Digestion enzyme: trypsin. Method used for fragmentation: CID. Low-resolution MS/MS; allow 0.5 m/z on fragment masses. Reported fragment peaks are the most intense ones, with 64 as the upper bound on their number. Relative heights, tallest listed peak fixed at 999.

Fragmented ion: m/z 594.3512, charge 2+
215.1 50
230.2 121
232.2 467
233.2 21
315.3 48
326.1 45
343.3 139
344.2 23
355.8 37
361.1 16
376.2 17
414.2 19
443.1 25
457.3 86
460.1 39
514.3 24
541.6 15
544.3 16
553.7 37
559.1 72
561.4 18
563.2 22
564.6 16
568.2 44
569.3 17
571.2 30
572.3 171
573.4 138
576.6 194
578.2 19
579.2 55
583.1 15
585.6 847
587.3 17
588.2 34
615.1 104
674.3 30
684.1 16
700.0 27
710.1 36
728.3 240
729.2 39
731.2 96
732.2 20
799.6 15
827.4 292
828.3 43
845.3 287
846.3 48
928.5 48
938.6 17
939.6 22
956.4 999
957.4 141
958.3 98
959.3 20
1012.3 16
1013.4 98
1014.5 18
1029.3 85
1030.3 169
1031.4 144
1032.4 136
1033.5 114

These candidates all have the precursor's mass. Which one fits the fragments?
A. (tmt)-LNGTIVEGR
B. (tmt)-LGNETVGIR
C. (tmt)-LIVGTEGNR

The peptide is (tmt)-LNGTIVEGR (A).

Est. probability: 0.99
Peak assignments: {"y2": 232.2, "y4": 460.1, "y6": 674.3, "y7": 731.2, "y8": 845.3, "b1": 343.3, "b2": 457.3, "b3": 514.3, "b4": 615.1, "b5": 728.3, "b6": 827.4, "b7": 956.4, "b8": 1013.4, "y2-NH3": 215.1, "y4-NH3": 443.1, "b7-NH3": 939.6, "a1": 315.3, "a7": 928.5, "precursor-H2O^2+": 585.6, "b5 M+1": 729.2, "y7 M+1": 732.2, "y8 M+1": 846.3, "b7 M+1": 957.4, "b8 M+1": 1014.5}